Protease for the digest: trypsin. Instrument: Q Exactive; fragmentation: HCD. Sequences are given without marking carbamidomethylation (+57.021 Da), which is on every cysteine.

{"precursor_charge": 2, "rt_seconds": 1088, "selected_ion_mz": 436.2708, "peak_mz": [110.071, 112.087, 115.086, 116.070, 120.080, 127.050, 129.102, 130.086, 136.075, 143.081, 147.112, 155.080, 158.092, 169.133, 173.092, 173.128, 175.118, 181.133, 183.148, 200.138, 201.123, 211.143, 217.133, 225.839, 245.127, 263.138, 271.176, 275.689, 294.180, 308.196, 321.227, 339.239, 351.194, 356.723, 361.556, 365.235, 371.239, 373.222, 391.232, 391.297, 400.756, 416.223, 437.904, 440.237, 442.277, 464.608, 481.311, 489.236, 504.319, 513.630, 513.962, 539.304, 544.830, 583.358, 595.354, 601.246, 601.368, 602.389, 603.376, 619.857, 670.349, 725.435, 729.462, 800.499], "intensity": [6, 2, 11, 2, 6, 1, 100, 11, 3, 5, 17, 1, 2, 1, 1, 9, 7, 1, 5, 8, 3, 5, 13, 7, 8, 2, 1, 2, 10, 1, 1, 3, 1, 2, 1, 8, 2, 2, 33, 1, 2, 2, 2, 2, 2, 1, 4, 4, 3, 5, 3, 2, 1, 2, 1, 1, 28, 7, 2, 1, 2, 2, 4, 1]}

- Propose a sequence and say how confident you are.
  AAKPLPFK [0.99]

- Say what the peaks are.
  115.086 [a2] | 120.080 [imm(F)] | 129.102 [y1-H2O] | 130.086 [y1-NH3] | 143.081 [b2] | 147.112 [y1] | 271.176 [b3] | 294.180 [y2] | 308.196 [PLP internal] | 339.239 [KPL internal] | 356.723 [y6-NH3++] | 365.235 [y6++] | 373.222 [y3-H2O] | 391.232 [y3] | 400.756 [y7++] | 481.311 [b5] | 504.319 [y4] | 601.368 [y5] | 725.435 [b7] | 729.462 [y6] | 800.499 [y7]

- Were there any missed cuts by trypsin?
  No.

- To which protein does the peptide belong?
  INO80 complex subunit C (INO80C, Q6PI98), residues 77 to 84.

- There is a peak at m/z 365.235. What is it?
  The peak at m/z 365.235 belongs to y6++, i.e. the last 6 residues (KPLPFK), charge 2+.

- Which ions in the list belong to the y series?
  y1, y2, y3, y4, y5, y6 and y7.